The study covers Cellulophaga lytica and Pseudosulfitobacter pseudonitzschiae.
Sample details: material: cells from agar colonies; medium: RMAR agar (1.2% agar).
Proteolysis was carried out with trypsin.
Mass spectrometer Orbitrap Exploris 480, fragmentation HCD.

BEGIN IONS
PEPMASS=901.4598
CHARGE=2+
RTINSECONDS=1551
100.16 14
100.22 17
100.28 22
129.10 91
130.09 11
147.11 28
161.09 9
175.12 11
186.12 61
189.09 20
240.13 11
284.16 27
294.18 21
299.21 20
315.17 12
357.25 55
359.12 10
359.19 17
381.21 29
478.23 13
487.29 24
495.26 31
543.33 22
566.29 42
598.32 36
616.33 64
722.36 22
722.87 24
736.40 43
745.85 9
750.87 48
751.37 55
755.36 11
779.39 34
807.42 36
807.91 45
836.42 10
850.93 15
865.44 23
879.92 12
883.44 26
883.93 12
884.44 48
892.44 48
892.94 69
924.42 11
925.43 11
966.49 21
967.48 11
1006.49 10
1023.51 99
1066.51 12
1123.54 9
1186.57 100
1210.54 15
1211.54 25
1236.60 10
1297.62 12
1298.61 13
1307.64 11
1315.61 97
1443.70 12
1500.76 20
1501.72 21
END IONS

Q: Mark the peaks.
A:
m/z 129.10: y1-H2O
m/z 130.09: y1-NH3
m/z 147.11: y1
m/z 161.09: a2
m/z 186.12: internal-GK
m/z 189.09: b2
m/z 284.16: b3-H2O
m/z 294.18: y2
m/z 299.21: internal-LGK
m/z 315.17: internal-GKE
m/z 359.19: b4
m/z 381.21: y3
m/z 478.23: y4-NH3
m/z 487.29: b5
m/z 495.26: y4
m/z 566.29: y5
m/z 598.32: b6-H2O
m/z 616.33: b6
m/z 722.36: y13++
m/z 722.87: y13++ iso1
m/z 736.40: y7
m/z 745.85: b15-H2O++
m/z 750.87: y14++
m/z 751.37: y14++ iso1
m/z 779.39: b7
m/z 807.42: y15++
m/z 807.91: y15++ iso1
m/z 836.42: b8
m/z 850.93: y16++
m/z 865.44: y8
m/z 892.44: precursor-H2O++
m/z 892.94: precursor-NH3++
m/z 966.49: y9
m/z 1006.49: y10-NH3
m/z 1023.51: y10
m/z 1066.51: b10
m/z 1123.54: b11
m/z 1186.57: y11
m/z 1236.60: b12
m/z 1307.64: b13
m/z 1315.61: y12
m/z 1443.70: y13

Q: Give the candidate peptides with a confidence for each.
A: TSLGKEYGTEGLANSFK
Probability correct: 90%

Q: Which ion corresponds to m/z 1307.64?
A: m/z 1307.64 is b13: the first 13 residues (TSLGKEYGTEGLA), charge 1+.

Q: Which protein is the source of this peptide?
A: Cardiolipin synthetase (Celly_0166, F0RGH6, Cellulophaga lytica), residues 161 to 177.

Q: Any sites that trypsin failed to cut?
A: 1 left uncut: after K5.